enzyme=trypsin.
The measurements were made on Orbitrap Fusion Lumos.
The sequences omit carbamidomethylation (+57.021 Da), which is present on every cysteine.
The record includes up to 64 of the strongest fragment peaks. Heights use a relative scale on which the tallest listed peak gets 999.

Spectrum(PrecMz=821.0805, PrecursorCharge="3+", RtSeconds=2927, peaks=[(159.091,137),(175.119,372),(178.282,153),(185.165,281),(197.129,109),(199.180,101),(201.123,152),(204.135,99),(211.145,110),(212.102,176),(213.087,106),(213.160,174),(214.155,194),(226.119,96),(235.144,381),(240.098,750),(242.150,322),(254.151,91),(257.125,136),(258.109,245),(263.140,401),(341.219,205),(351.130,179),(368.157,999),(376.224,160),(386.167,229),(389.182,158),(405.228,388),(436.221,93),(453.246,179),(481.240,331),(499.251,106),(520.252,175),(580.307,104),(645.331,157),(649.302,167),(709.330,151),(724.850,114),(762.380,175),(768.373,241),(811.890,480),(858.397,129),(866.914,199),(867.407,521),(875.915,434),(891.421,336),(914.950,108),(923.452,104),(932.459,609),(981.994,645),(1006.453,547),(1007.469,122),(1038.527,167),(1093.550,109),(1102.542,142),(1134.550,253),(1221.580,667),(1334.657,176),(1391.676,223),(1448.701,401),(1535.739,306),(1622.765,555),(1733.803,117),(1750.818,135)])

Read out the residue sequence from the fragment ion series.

Precursor record: m/z 821.0805 | charge 3+ | neutral mass 2460.220 Da.

y series read C-terminus first; origin at water plus a proton (19.018):
y1 175.119: +156.101 = R
y3 405.228: +230.109 = a gap that fits E + T, or M + V (order open)
y4 520.252: +115.024 = a gap consistent with D
y5 649.302: +129.050 = E
y6 762.380: +113.078 = L/I
y7 891.421: +129.041 = E
y8 1006.453: +115.032 = D
y9 1134.550: +128.097 = K
y10 1221.580: +87.030 = S
y11 1334.657: +113.077 = L/I
y12 1391.676: +57.019 = G
y13 1448.701: +57.025 = G
y14 1535.739: +87.038 = S
y15 1622.765: +87.026 = S
y16 1750.818: +128.053 = Q
The gap from the last y ion to the whole peptide (MH+) is 710.41, which corresponds to an open gap

Stepping through the b ions from the N-terminus, beginning from a proton (1.007):
b2 258.109: +257.102 = a gap that fits A + W, or C(+57.02) + P, or E + Q (order open)
b3 386.167: +128.058 = Q
b4 499.251: +113.084 = L/I

Given the precursor mass, the b ion at 499.251 and the y ion at 1750.818 break bonds that are 212.17 apart: a gap that fits L/I + V (order open)

So far the sequence reads <257.102>QL<212.17>QSSGGLSKDELE<115.024><230.109>R, with masses in place of the unread parts. Each L may be isoleucine.

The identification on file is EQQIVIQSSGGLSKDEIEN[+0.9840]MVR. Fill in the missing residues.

The gap of 257.102 is EQ, calculated 257.101.
The gap of 212.17 is VI, calculated 212.152.
The gap of 115.024 is N[+0.9840], calculated 115.027.
The gap of 230.109 is MV, calculated 230.109.
Peptide mass: 2460.217 Da (calculated).

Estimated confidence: high, 99%
Assigned peaks: y1 175.12, y3 405.23, y4 520.25, y5 649.30, y6 762.38, y7 891.42, y8 1006.45, y9 1134.55, y10 1221.58, y11 1334.66, y12 1391.68, y13 1448.70, y13(2+) 724.85, y14 1535.74, y14(2+) 768.37, y15 1622.77, y15(2+) 811.89, y16 1750.82, y16(2+) 875.92, y17(2+) 932.46, y18(2+) 981.99, y19(2+) 1038.53, b2 258.11, b3 386.17, b4 499.25, y16-NH3 1733.80, y16-H2O(2+) 866.91, y16-NH3(2+) 867.41, y17-H2O(2+) 923.45, y20-H2O(2+) 1093.55, b2-H2O 240.10, b3-H2O 368.16, b4-H2O 481.24, b5-H2O 580.31, internal-IV-CO 185.17, internal-LS 201.12, internal-IV 213.16, internal-QI-CO 214.16, internal-QI 242.15, internal-QQ 257.13, internal-QIV 341.22